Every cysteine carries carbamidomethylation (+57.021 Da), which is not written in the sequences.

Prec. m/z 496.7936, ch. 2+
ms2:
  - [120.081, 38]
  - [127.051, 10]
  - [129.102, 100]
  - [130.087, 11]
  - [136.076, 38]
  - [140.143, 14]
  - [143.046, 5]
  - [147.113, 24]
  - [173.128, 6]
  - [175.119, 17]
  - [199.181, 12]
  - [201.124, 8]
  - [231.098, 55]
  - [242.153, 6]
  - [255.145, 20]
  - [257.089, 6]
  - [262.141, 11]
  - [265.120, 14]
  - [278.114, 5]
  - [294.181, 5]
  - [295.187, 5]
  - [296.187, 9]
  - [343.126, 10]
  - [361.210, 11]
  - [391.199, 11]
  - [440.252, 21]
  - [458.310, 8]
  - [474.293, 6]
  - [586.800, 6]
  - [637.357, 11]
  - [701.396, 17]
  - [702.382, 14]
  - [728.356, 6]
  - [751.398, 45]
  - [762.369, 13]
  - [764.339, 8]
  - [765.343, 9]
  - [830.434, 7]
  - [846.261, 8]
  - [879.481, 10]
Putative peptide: LKNYLVDK
Probability: 0.99
Modified residues: none
Calculated monoisotopic mass: 991.5702 Da
Precursor mass error: +2.4 ppm
Explained intensity: 45%
Cleavages seen: 7 of 7
Measured neutral mass: 991.573 Da
Order not fixed by the main ion series: none
Peak assignments: 129.102 [y1-18], 751.398 [y6], 136.076 [Y immonium], 147.113 [y1], 440.252 [y7(2+)], 637.357 [y5], 130.087 [y1-17], 361.210 [y3], 262.141 [y2], 391.199 [int(NYL)], 474.293 [y4]

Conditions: The enzyme used for digestion was trypsin. Run on LTQ Orbitrap Elite, fragmented with HCD.